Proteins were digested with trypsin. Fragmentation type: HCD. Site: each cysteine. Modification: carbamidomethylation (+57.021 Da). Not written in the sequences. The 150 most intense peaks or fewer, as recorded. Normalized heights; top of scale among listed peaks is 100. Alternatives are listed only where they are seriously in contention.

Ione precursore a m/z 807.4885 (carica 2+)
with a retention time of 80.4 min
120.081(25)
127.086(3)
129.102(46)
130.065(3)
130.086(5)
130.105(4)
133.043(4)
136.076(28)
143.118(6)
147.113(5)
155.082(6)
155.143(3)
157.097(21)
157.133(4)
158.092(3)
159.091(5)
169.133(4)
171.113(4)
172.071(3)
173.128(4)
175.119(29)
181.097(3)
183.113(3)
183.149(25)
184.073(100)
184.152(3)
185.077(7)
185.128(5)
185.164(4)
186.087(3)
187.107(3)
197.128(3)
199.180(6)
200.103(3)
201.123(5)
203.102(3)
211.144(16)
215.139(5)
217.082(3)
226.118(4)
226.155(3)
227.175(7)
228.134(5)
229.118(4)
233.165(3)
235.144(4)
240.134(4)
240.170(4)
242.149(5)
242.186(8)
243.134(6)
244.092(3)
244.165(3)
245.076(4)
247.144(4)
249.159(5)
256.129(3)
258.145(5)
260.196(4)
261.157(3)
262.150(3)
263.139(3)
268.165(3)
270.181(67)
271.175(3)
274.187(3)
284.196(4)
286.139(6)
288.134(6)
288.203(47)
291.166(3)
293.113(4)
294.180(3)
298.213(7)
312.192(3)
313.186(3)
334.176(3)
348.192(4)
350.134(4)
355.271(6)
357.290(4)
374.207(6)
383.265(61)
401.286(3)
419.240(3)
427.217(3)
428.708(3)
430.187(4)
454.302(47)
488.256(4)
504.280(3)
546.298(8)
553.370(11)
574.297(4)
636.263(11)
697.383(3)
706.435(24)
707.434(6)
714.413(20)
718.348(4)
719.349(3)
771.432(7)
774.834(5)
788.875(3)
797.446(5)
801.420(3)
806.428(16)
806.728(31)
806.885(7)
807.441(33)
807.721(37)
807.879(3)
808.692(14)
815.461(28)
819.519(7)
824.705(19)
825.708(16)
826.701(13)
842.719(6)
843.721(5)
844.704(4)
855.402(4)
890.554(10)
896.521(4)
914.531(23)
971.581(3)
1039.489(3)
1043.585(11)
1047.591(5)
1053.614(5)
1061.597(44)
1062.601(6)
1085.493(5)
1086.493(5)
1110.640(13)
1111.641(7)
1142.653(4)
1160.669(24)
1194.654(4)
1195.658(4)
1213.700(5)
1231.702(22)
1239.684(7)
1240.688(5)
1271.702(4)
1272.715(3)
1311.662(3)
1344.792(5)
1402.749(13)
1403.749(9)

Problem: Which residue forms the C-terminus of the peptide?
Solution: Arginine (R).

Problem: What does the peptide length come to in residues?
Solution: Number of residues: 14.

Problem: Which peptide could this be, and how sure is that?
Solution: [+43.0058]-LLLAVFVTPLTDLR
Match probability: 99%

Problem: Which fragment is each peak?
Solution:
120.081	imm F
129.102	a1
130.105	a1 isotope
143.118	AV-CO internal
157.097	b1
157.133	LA-CO internal
158.092	y1-NH3
171.113	AV internal
173.128	VT-CO internal
175.119	y1
183.113	VT-H2O internal
183.149	PL-CO internal
184.152	PL-CO internal isotope
185.128	LA internal
197.128	LT-H2O internal
199.180	LL-CO internal
201.123	VT internal
211.144	PL internal
215.139	LT internal
217.082	TD internal
227.175	LL internal
229.118	DL internal
242.186	a2
247.144	VF internal
270.181	b2
271.175	y2-NH3
284.196	LAV internal
288.203	y2
294.180	TPL-H2O internal
298.213	LLA internal
312.192	TPL internal
348.192	FVT internal
355.271	a3
383.265	b3
427.217	PLTD internal
454.302	b4
504.280	y4
553.370	b5
697.383	y6-NH3
714.413	y6
797.446	y7-H2O
815.461	y7
896.521	y8-H2O
914.531	y8
1043.585	y9-H2O
1061.597	y9
1062.601	y9 isotope
1142.653	y10-H2O
1160.669	y10
1213.700	y11-H2O
1231.702	y11
1344.792	y12